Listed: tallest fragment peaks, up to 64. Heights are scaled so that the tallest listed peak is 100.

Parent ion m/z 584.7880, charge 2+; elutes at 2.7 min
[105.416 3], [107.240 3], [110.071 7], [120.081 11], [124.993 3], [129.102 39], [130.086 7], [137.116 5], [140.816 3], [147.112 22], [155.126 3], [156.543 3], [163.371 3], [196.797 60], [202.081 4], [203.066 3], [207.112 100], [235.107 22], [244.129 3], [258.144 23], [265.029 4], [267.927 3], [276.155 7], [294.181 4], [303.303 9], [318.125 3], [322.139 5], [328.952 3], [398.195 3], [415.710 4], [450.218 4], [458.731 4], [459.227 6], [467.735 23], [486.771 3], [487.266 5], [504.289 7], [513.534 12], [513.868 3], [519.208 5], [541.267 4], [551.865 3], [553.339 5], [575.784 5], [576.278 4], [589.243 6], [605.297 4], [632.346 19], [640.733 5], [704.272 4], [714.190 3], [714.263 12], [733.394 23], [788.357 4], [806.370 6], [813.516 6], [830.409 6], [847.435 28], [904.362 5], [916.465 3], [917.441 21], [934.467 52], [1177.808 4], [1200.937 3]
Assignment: SFSNTQNSRK
How sure: confident, 99%
Mods: none; Molecular formula: C47H77N17O18; Calculated mass: 1167.5632 Da; Share of listed intensity explained: 62%; Protein match: Serine/threonine-protein kinase Nek3 (NEK3, P51956); Protein positions: 40-49; Protein's organism: Homo sapiens; Order not fixed by the main ion series: N7-R9
Fragment annotation: 120.08 imm F | 129.10 y1-H2O | 130.09 y1-NH3 | 147.11 y1 | 202.08 internal-SN | 207.11 a2 | 235.11 b2 | 322.14 b3 | 415.71 y7-NH3²⁺ | 458.73 y8-H2O²⁺ | 459.23 y8-NH3²⁺ | 467.74 y8²⁺ | 487.27 y4-NH3 | 504.29 y4 | 541.27 y9²⁺ | 575.78 prec-H2O²⁺ | 576.28 prec-NH3²⁺ | 632.35 y5 | 733.39 y6 | 830.41 y7-NH3 | 847.44 y7 | 916.47 y8-H2O | 917.44 y8-NH3 | 934.47 y8

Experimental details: The analysed material came from Homo sapiens. Conditions of this sample: strain: HEK293; material: cells; extract: total proteome; method: SILAC labelling; fraction: 03. Proteolysis was carried out with trypsin. Peptide fragmentation: HCD.